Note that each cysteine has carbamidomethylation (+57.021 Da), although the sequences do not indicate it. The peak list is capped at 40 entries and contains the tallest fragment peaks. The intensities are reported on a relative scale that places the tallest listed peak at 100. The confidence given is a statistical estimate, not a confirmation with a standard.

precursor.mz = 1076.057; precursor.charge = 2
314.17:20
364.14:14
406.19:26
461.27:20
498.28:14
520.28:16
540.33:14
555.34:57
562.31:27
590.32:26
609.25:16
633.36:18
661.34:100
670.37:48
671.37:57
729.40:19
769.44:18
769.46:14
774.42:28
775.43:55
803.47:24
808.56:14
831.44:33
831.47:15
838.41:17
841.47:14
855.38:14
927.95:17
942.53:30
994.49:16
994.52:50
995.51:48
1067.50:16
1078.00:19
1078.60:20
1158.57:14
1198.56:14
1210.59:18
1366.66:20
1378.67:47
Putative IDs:
1. ALLYEAIGYSETAVDPTLPK | 0.90
Modified residues: none
Molecular formula: C99H155N21O32
Monoisotopic mass: 2150.1147 Da
Share of listed intensity explained: 39%
Backbone bonds with an ion: 10 of 19
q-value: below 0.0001
Precursor neutral mass: 2150.099 Da
Order taken from the database: A1-Y4, S10-E11, T12-A13, P16-K20
Ion assignments:
314.17:20 <internal-EAI>
364.14:14 <?>
406.19:26 <?>
461.27:20 <b4>
498.28:14 <?>
520.28:16 <?>
540.33:14 <?>
555.34:57 <y5>
562.31:27 <?>
590.32:26 <b5>
609.25:16 <?>
633.36:18 <a6>
661.34:100 <b6>
670.37:48 <y6>
671.37:57 <?>
729.40:19 <?>
769.44:18 <y7>
769.46:14 <?>
774.42:28 <b7>
775.43:55 <?>
803.47:24 <?>
808.56:14 <?>
831.44:33 <?>
831.47:15 <b8>
838.41:17 <?>
841.47:14 <?>
855.38:14 <?>
927.95:17 <?>
942.53:30 <?>
994.49:16 <?>
994.52:50 <b9>
995.51:48 <?>
1067.50:16 <?>
1078.00:19 <?>
1078.60:20 <?>
1158.57:14 <?>
1198.56:14 <?>
1210.59:18 <b11>
1366.66:20 <?>
1378.67:47 <?>

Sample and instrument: The sample: organism: Macaca fascicularis; material: sperm. Digestion protease: trypsin. The measurements were made on timsTOF Pro.